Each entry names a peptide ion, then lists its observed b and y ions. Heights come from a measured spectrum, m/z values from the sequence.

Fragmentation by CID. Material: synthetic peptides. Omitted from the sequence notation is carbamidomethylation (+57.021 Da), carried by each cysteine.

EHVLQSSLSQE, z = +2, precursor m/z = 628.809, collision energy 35
x=267.109 y=0.08 (b2)
x=276.119 y=0.25 (y2)
x=304.164 y=0.02 (b5++)
x=347.680 y=0.07 (b6++)
x=363.151 y=0.55 (y3)
x=366.177 y=0.20 (b3)
x=391.196 y=0.02 (b7++)
x=447.738 y=0.11 (b8++)
x=476.235 y=0.26 (y4)
x=479.261 y=0.30 (b4)
x=491.254 y=0.23 (b9++)
x=555.283 y=0.77 (b10++)
x=563.267 y=0.32 (y5)
x=564.288 y=0.16 (y10++)
x=607.320 y=0.88 (b5)
x=650.299 y=0.48 (y6)
x=694.352 y=0.30 (b6)
x=778.358 y=0.30 (y7)
x=781.384 y=0.26 (b7)
x=891.442 y=0.16 (y8)
x=894.468 y=1.00 (b8)
x=981.500 y=0.46 (b9)
x=990.510 y=0.04 (y9)
x=1109.559 y=0.17 (b10)
x=1127.569 y=0.01 (y10)

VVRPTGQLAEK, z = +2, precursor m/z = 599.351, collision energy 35
x=199.144 y=0.02 (b2)
x=276.155 y=0.13 (y2)
x=347.193 y=0.23 (y3)
x=355.245 y=0.24 (b3)
x=369.716 y=0.11 (b7++)
x=373.706 y=0.01 (y7++)
x=422.232 y=0.02 (y8++)
x=426.259 y=0.19 (b8++)
x=452.298 y=0.04 (b4)
x=460.277 y=0.11 (y4)
x=461.777 y=0.25 (b9++)
x=500.283 y=0.12 (y9++)
x=526.298 y=0.22 (b10++)
x=549.817 y=0.16 (y10++)
x=553.346 y=0.04 (b5)
x=588.335 y=0.02 (y5)
x=610.367 y=0.04 (b6)
x=645.357 y=0.04 (y6)
x=738.426 y=0.37 (b7)
x=746.404 y=0.06 (y7)
x=843.457 y=0.36 (y8)
x=851.510 y=0.78 (b8)
x=922.547 y=0.72 (b9)
x=999.558 y=0.33 (y9)
x=1051.589 y=1.00 (b10)

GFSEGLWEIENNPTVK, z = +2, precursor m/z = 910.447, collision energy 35
x=347.229 y=0.02 (y3)
x=421.172 y=0.02 (b4)
x=444.282 y=0.61 (y4)
x=478.193 y=0.04 (b5)
x=522.272 y=0.02 (y9++)
x=558.325 y=0.28 (y5)
x=591.277 y=0.15 (b6)
x=615.312 y=0.02 (y10++)
x=672.367 y=0.52 (y6)
x=700.364 y=0.02 (y12++)
x=764.886 y=0.14 (y13++)
x=777.357 y=0.29 (b7)
x=801.410 y=0.85 (y7)
x=808.402 y=0.20 (y14++)
x=881.936 y=0.10 (y15++)
x=914.494 y=0.04 (y8)
x=1019.483 y=0.42 (b9)
x=1043.537 y=0.87 (y9)
x=1148.526 y=0.25 (b10)
x=1229.616 y=1.00 (y10)
x=1262.569 y=0.15 (b11)
x=1342.700 y=0.13 (y11)
x=1376.612 y=0.55 (b12)
x=1399.722 y=0.18 (y12)
x=1473.664 y=0.03 (b13)
x=1528.764 y=0.02 (y13)
x=1574.712 y=0.05 (b14)
x=1615.796 y=0.01 (y14)
x=1673.781 y=0.21 (b15)

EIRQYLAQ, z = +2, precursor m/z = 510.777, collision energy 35
x=147.076 y=0.18 (y1)
x=218.114 y=0.60 (y2)
x=243.134 y=0.04 (b2)
x=331.198 y=0.11 (y3)
x=389.714 y=0.01 (y6++)
x=399.235 y=0.09 (b3)
x=402.224 y=0.04 (b6++)
x=437.743 y=0.12 (b7++)
x=446.256 y=0.05 (y7++)
x=494.261 y=0.06 (y4)
x=527.294 y=0.05 (b4)
x=622.320 y=0.06 (y5)
x=690.357 y=0.15 (b5)
x=778.421 y=0.13 (y6)
x=803.441 y=0.73 (b6)
x=874.478 y=1.00 (b7)
x=891.505 y=0.02 (y7)

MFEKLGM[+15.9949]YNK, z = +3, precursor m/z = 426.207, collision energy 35
x=279.116 y=0.09 (b2)
x=371.184 y=0.02 (y6++)
x=408.159 y=0.02 (b3)
x=435.231 y=0.04 (y7++)
x=499.752 y=0.47 (y8++)
x=565.754 y=0.02 (b9++)
x=573.287 y=1.00 (y9++)
x=741.360 y=0.01 (y6)

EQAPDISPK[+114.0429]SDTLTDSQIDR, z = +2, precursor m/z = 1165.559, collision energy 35
x=403.230 y=0.04 (y3)
x=531.289 y=0.04 (y4)
x=541.225 y=0.02 (b5)
x=618.321 y=0.56 (y5)
x=625.797 y=0.02 (y11++)
x=654.309 y=0.08 (b6)
x=733.348 y=0.17 (y6)
x=741.341 y=0.10 (b7)
x=746.866 y=0.02 (y12++)
x=795.392 y=0.59 (y13++)
x=834.395 y=0.37 (y7)
x=838.394 y=0.11 (b8)
x=856.902 y=0.03 (b15++)
x=895.450 y=0.23 (y15++)
x=947.479 y=0.14 (y8)
x=952.963 y=0.03 (y16++)
x=1001.490 y=0.73 (y17++)
x=1037.008 y=0.30 (y18++)
x=1048.527 y=0.37 (y9)
x=1080.532 y=0.07 (b9)
x=1101.038 y=0.02 (y19++)
x=1250.586 y=0.34 (y11)
x=1282.591 y=0.08 (b11)
x=1383.639 y=0.02 (b12)
x=1492.724 y=0.05 (y12)
x=1496.723 y=0.05 (b13)
x=1589.777 y=1.00 (y13)
x=1597.770 y=0.03 (b14)
x=1676.809 y=0.82 (y14)
x=1712.797 y=0.13 (b15)
x=1789.893 y=0.13 (y15)
x=1904.920 y=0.02 (y16)
x=1927.888 y=0.02 (b17)

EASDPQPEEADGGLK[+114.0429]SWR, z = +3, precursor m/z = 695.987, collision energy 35
x=345.688 y=0.01 (y4++)
x=403.146 y=0.02 (b4)
x=448.230 y=0.03 (y3)
x=459.251 y=0.03 (y7++)
x=516.765 y=0.02 (y8++)
x=552.283 y=0.05 (y9++)
x=616.805 y=0.02 (y10++)
x=628.257 y=0.01 (b6)
x=729.852 y=1.00 (y12++)
x=793.882 y=0.02 (y13++)
x=842.408 y=0.97 (y14++)
x=899.921 y=0.05 (y15++)
x=917.495 y=0.02 (y7)
x=943.437 y=0.08 (y16++)

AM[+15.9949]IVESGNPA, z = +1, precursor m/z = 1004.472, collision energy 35
x=332.164 y=0.02 (b3)
x=431.232 y=0.05 (b4)
x=445.204 y=0.01 (y5)
x=560.275 y=0.10 (b5)
x=574.247 y=0.11 (y6)
x=647.307 y=0.05 (b6)
x=673.315 y=0.04 (y7)
x=704.328 y=0.07 (b7)
x=786.399 y=0.02 (y8)
x=818.371 y=1.00 (b8)
x=915.424 y=0.07 (b9)

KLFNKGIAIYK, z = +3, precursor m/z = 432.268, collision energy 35
x=147.113 y=0.04 (y1)
x=242.186 y=0.09 (b2)
x=247.652 y=0.07 (y4++)
x=304.194 y=0.06 (y5++)
x=310.176 y=0.12 (y2)
x=316.200 y=0.26 (b5++)
x=332.705 y=0.03 (y6++)
x=344.711 y=0.04 (b6++)
x=389.255 y=0.26 (b3)
x=396.753 y=0.02 (y7++)
x=401.253 y=0.45 (b7++)
x=423.260 y=0.40 (y3)
x=453.774 y=0.24 (y8++)
x=493.313 y=0.04 (b9++)
x=494.297 y=1.00 (y4)
x=503.298 y=0.02 (b4)
x=527.308 y=0.18 (y9++)
x=574.845 y=0.06 (b10++)
x=583.850 y=0.08 (y10++)
x=607.381 y=0.09 (y5)
x=631.393 y=0.10 (b5)
x=664.403 y=0.27 (y6)
x=688.414 y=0.05 (b6)
x=801.498 y=0.03 (b7)

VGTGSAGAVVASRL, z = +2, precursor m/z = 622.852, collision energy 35
x=258.145 y=0.03 (b3)
x=288.203 y=0.13 (y2)
x=315.166 y=0.06 (b4)
x=358.227 y=0.02 (y7++)
x=375.235 y=0.32 (y3)
x=402.198 y=0.03 (b5)
x=422.256 y=0.01 (y9++)
x=446.272 y=0.65 (y4)
x=465.772 y=0.07 (y10++)
x=473.235 y=0.08 (b6)
x=494.283 y=0.05 (y11++)
x=530.257 y=0.04 (b7)
x=544.807 y=0.09 (y12++)
x=545.341 y=0.86 (y5)
x=557.304 y=0.82 (b13++)
x=573.317 y=0.11 (y13++)
x=601.294 y=0.11 (b8)
x=644.409 y=0.60 (y6)
x=700.362 y=0.16 (b9)
x=715.446 y=0.24 (y7)
x=772.468 y=1.00 (y8)
x=799.431 y=0.16 (b10)
x=843.505 y=0.42 (y9)
x=870.468 y=0.13 (b11)
x=930.537 y=0.21 (y10)
x=957.500 y=0.06 (b12)
x=987.558 y=0.16 (y11)
x=1088.606 y=0.02 (y12)
x=1145.627 y=0.03 (y13)

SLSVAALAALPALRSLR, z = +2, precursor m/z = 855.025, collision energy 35
x=288.203 y=0.05 (y2)
x=375.235 y=0.16 (y3)
x=387.224 y=0.02 (b4)
x=458.261 y=0.07 (b5)
x=463.301 y=0.03 (y8++)
x=498.819 y=0.11 (y9++)
x=529.298 y=0.08 (b6)
x=531.336 y=0.07 (y4)
x=534.338 y=0.10 (y10++)
x=590.880 y=0.15 (y11++)
x=626.398 y=0.20 (y12++)
x=642.382 y=0.08 (b7)
x=644.420 y=0.05 (y5)
x=661.917 y=0.10 (y13++)
x=667.911 y=0.10 (b14++)
x=711.427 y=0.26 (b15++)
x=713.419 y=0.10 (b8)
x=715.457 y=0.05 (y6)
x=754.967 y=0.26 (y15++)
x=767.969 y=0.15 (b16++)
x=784.456 y=0.23 (b9)
x=811.509 y=0.10 (y16++)
x=812.510 y=1.00 (y7)
x=897.540 y=0.03 (b10)
x=925.594 y=0.30 (y8)
x=994.593 y=0.03 (b11)
x=996.631 y=0.49 (y9)
x=1065.630 y=0.05 (b12)
x=1067.668 y=0.46 (y10)
x=1178.714 y=0.05 (b13)
x=1180.752 y=0.23 (y11)
x=1251.790 y=0.20 (y12)
x=1322.827 y=0.13 (y13)
x=1334.815 y=0.18 (b14)
x=1421.895 y=0.07 (y14)
x=1508.927 y=0.05 (y15)
x=1534.932 y=0.57 (b16)